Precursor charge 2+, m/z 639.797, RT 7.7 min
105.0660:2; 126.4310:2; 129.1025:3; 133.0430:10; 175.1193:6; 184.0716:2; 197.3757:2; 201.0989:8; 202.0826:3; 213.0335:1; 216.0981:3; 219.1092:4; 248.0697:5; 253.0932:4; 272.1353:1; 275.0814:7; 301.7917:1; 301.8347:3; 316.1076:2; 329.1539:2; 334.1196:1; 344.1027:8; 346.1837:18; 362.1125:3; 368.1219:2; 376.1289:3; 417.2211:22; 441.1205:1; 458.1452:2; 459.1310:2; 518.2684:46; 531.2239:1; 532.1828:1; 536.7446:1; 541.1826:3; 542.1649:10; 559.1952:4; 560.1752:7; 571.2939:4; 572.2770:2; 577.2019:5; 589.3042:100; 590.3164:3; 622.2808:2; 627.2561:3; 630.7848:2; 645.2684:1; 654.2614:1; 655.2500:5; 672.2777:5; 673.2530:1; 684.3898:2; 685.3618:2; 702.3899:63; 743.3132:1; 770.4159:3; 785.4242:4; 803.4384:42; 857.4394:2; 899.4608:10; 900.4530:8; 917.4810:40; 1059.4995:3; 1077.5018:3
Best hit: GGSC(cam)NTLATAGNR
Conf.: very strong, 99%
Modifications: carbamidomethylation on C4 | Chemical formula: C48H83N19O20S | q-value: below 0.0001 | Source protein: Uncharacterized protein (SMACR_07978, A0A8S8ZTL5) | Residues: 201-213 | Protein's organism: Sordaria macrospora | Termini: one end was not made by the enzyme | Order taken from the database: G1-S3, G11-N12
Fragment ions: [(175.1193, "y1"), (346.1837, "y3"), (417.2211, "y4"), (518.2684, "y5"), (589.3042, "y6"), (702.3899, "y7"), (803.4384, "y8"), (917.4810, "y9"), (1077.5018, "y10"), (202.0826, "b3"), (362.1125, "b4"), (577.2019, "b6"), (272.1353, "y2-NH3"), (329.1539, "y3-NH3"), (571.2939, "y6-H2O"), (572.2770, "y6-NH3"), (685.3618, "y7-NH3"), (785.4242, "y8-H2O"), (900.4530, "y9-NH3"), (1059.4995, "y10-H2O"), (184.0716, "b3-H2O"), (344.1027, "b4-H2O"), (458.1452, "b5-H2O"), (459.1310, "b5-NH3"), (559.1952, "b6-H2O"), (560.1752, "b6-NH3"), (672.2777, "b7-H2O"), (743.3132, "b8-H2O"), (334.1196, "a4"), (216.0981, "internal NT"), (248.0697, "internal SC(cam)"), (275.0814, "internal C(cam)N"), (376.1289, "internal C(cam)NT"), (133.0430, "imm C(cam)")]

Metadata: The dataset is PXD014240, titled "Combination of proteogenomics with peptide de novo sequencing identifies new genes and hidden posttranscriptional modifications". The origin of the sample is Sordaria macrospora. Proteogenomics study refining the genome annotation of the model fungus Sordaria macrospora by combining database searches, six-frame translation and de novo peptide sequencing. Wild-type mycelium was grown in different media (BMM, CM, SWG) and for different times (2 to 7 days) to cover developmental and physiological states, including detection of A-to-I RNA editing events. Recorded for this sample: strain: R19027 (wild type); genotype: wild type; genome: PRJNA391581; material: mycelium; time: 7 days; medium: BMM liquid medium; method: trypsin digestion, pH 8. Digestion: trypsin.